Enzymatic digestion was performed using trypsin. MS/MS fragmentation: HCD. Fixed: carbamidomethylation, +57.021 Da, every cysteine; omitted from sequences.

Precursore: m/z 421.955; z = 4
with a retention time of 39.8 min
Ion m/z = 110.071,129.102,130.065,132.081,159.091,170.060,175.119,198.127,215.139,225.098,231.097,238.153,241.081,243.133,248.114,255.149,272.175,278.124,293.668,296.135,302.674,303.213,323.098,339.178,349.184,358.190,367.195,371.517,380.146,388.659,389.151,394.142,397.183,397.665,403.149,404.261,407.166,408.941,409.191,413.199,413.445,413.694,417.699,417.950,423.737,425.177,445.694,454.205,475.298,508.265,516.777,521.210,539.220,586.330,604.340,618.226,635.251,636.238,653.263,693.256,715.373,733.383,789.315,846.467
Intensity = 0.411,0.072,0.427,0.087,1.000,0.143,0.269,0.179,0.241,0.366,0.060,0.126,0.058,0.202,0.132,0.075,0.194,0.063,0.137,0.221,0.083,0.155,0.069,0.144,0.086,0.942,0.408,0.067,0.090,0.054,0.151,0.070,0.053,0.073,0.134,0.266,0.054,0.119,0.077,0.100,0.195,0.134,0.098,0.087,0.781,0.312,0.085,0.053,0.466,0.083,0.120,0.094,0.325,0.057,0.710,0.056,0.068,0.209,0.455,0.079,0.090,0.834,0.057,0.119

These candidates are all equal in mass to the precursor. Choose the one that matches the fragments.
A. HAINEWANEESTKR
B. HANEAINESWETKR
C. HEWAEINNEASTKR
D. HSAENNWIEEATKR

(D)
Matched b and y ions by option: 3 for A, 3 for B, 5 for C and 17 for D.

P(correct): 99%
Peak identities:
ion	m/z
immonium W	159.091
y6-18^2	358.190
y6	733.383
y7^2	423.737
y5	604.340
y4	475.298
b6	653.263
immonium H	110.071
y6^2	367.195
b2	225.098
b5	539.220
b4	425.177
y1	175.119
y3	404.261
internal IE-28	215.139
b3	296.135
b6-17	636.238
internal IE	243.133
y2	303.213
y5-18^2	293.668
y4^2	238.153
y8^2	516.777
y7	846.467
precursor-17^4	417.699
b5-18	521.210
y6-18	715.373
precursor-17^4 iso1	417.950
y5^2	302.674
y8-17^2	508.265
b6-18	635.251
b3-18	278.124
y5-18	586.330
b4-18	407.166
a4	397.183